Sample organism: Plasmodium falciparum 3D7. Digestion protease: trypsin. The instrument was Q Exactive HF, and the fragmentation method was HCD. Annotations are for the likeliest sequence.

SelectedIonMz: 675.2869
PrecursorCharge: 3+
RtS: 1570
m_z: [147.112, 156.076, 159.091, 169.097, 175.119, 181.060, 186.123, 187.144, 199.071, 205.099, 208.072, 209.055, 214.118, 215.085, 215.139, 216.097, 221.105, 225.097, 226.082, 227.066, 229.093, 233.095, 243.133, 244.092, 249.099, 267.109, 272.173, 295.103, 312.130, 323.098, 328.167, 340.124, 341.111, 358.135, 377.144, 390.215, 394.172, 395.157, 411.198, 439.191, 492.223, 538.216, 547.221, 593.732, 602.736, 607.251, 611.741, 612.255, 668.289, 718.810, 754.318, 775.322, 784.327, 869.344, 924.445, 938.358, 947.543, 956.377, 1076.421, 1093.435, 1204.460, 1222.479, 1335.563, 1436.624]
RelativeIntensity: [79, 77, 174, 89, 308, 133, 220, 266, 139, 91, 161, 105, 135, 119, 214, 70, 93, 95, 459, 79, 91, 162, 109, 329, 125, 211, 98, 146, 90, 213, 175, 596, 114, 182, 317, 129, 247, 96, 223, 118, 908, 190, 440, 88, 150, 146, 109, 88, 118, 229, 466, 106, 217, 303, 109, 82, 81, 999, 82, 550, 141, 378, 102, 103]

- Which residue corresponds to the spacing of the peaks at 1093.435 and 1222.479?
  The gap equals 129.044 and corresponds to glutamate (E), which has a residue mass of 129.043.

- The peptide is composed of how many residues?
  The peptide has 17 residues.

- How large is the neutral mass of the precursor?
  (m/z − 1.00728) × 3 = 2022.839 Da.

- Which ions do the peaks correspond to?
  - y(1) +R, 175.119
- y(4) +GME, 492.223
- y(5) +D, 607.251
- y(6) +F, 754.318
- y(7) +D, 869.344
- y(8) +S, 956.377
- y(9) +H, 1093.435
- y(9)²⁺, 547.221
- y(10) +E, 1222.479
- y(10)²⁺, 611.741
- y(11) +I, 1335.563
- y(11)²⁺, 668.289
- y(12)²⁺ +T, 718.810
- y(13)²⁺ +M, 784.327
- b(2) +EN, 244.092
- b(3) +N, 358.135
- y(8)-H2O, 938.358
- y(9)-H2O²⁺, 538.216
- y(10)-H2O, 1204.460
- y(10)-H2O²⁺, 602.736
- y(13)-H2O²⁺, 775.322
- b(2)-H2O, 226.082
- b(2)-NH3, 227.066
- b(3)-H2O, 340.124
- b(3)-NH3, 341.111
- b(4)-H2O, 439.191
- a(2), 216.097
- internal-NV-CO, 186.123
- internal-TI-CO, 187.144
- internal-MT-CO, 205.099
- internal-NV, 214.118
- internal-MT-H2O, 215.085
- internal-TI, 215.139
- internal-HS, 225.097
- internal-NN, 229.093
- internal-MT, 233.095
- internal-IE, 243.133
- internal-EH-H2O, 249.099
- internal-EH, 267.109

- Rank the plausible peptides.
  ENNVMTIEHSDFDGMER
Estimated probability: 99%